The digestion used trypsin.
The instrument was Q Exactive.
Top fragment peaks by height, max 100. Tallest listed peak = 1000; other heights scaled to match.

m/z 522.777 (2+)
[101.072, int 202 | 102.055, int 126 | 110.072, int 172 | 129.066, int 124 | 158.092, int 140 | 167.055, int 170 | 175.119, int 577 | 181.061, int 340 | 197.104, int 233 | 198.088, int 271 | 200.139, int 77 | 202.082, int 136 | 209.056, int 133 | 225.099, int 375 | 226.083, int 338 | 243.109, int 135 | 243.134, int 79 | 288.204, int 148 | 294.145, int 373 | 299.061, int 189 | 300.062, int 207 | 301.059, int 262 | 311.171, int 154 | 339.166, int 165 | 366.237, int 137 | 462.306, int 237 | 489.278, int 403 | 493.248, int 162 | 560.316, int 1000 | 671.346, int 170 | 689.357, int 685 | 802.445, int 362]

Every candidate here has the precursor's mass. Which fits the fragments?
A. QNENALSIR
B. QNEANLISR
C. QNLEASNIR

Answer: C
The b and y ion matches total 4 for A, 3 for B and 7 for C.

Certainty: confident
Peak labels: 175.119 -> y1 | 288.204 -> y2 | 489.278 -> y4 | 560.316 -> y5 | 689.357 -> y6 | 802.445 -> y7 | 243.109 -> b2 | 158.092 -> y1-NH3 | 671.346 -> y6-H2O | 225.099 -> b2-H2O | 226.083 -> b2-NH3 | 339.166 -> b3-NH3 | 101.072 -> a1 | 202.082 -> internal-SN | 243.134 -> internal-LE | 102.055 -> imm(E)